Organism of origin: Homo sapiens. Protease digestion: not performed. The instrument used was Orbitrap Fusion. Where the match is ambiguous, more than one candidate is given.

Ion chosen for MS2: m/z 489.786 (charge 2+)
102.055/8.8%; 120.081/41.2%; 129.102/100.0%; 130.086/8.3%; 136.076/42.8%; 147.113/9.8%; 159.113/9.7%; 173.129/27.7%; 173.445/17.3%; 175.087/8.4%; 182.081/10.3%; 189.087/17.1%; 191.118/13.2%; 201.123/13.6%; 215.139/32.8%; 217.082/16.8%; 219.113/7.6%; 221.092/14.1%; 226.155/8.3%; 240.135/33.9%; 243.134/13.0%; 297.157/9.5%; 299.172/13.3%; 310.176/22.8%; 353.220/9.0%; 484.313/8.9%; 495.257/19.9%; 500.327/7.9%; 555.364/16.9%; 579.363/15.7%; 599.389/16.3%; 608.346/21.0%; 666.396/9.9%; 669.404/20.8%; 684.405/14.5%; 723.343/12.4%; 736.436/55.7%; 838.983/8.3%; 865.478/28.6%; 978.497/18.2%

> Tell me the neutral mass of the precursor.
The calculation (m/z − 1.00728) × 2 returns 977.557 Da.

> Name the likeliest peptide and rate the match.
* IEKLGQKY (near certain, 99%)

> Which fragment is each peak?
- y6, 736.436
- immonium Y, 136.076
- a2, 215.139
- y7, 865.478
- y2, 310.176
- y5, 608.346
- y4, 495.257
- internal-LGQ, 299.172
- b2, 243.134
- y1, 182.081
- b3-H2O, 353.220
- b4, 484.313
- immonium E, 102.055

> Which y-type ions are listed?
y1, y2, y4, y5, y6 and y7.

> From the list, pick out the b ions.
b2 and b4.

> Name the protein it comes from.
rRNA-processing protein FCF1 homolog (FCF1, Q9Y324), residues 110 to 117.